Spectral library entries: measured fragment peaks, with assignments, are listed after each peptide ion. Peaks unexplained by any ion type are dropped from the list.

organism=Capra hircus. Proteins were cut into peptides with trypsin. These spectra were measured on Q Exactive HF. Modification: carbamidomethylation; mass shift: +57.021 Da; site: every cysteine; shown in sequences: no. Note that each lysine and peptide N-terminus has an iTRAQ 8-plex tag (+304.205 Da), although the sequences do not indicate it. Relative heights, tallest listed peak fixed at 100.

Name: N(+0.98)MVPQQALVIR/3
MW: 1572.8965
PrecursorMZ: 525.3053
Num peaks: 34
101.071 12 immonium Q
104.053 11 immonium M
158.093 6 y1-NH3
175.119 37 y1
185.129 4 internal AL
185.165 6 internal LV-CO
198.124 10 internal PQ-CO
200.103 6 internal QA
213.160 5 internal LV
226.119 30 internal PQ
257.126 4 internal QQ
271.178 10 y2-NH3
284.198 5 internal ALV
288.204 8 y2
305.210 9 tag ion
313.188 8 internal QAL
354.176 11 internal PQQ
370.247 5 y3-NH3
387.272 10 y3
420.236 92 b1
425.215 5 internal PQQA
462.787 4 y8^2+
500.355 19 y4
523.284 13 a2
551.276 100 b2
571.392 30 y5
622.353 11 a3
650.344 32 b3
682.422 11 y6-NH3
699.454 33 y6
810.485 19 y7-NH3
827.509 20 y7
907.549 5 y8-NH3
924.559 27 y8
P(correct): 0.99

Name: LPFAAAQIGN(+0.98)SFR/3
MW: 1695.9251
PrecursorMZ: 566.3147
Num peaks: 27
101.071 10 immonium Q
112.087 4 immonium R-NH3
143.082 7 internal AA
158.092 8 y1-NH3
175.119 20 y1
200.103 7 internal AQ
217.134 8 internal PF-CO
245.129 8 internal PF
305.162 6 y2-NH3
316.167 14 internal PFA
322.188 5 y2
390.300 7 a1
392.196 2 y3-NH3
409.220 49 y3
418.293 100 b1
507.217 4 y4-NH3
524.247 10 y4
564.243 6 y5-NH3
581.268 34 y5
634.420 5 a3
662.415 31 b3
694.354 17 y6
733.451 19 b4
804.487 4 b5
805.381 9 y7-NH3
822.410 4 y7
964.484 4 y9
P(correct): 0.99